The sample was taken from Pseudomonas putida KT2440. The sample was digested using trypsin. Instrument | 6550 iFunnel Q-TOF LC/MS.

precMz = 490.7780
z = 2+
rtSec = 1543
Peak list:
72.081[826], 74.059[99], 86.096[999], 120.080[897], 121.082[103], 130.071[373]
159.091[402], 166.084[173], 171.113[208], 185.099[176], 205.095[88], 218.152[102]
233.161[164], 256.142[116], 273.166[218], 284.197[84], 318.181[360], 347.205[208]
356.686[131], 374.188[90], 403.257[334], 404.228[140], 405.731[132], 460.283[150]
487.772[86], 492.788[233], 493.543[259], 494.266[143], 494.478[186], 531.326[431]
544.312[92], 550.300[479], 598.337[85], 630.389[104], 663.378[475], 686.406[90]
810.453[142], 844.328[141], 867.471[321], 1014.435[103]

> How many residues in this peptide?
10 residues long.

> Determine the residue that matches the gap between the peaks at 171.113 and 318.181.
Delta = 147.068; match: phenylalanine (F) (residue mass 147.068).

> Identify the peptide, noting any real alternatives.
LGFLFGAGAK
Match probability: 99%

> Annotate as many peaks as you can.
mz,ion
86.10,immonium L/I
120.08,immonium F
121.08,immonium F iso1
171.11,b2
218.15,y2
318.18,b3
405.73,y8^2
550.30,y6
663.38,y7
810.45,y8
867.47,y9

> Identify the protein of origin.
Helicase HerA central domain-containing protein (PP_4448, Q88EL4), residues 359 to 368.

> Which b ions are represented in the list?
b2 and b3.

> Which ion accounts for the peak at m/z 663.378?
That's y7 at m/z 663.378, in other words the last 7 residues (LFGAGAK), charge 1+.

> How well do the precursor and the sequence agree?
Taking 490.7818 as the calculated m/z, the error equals -7.8 ppm.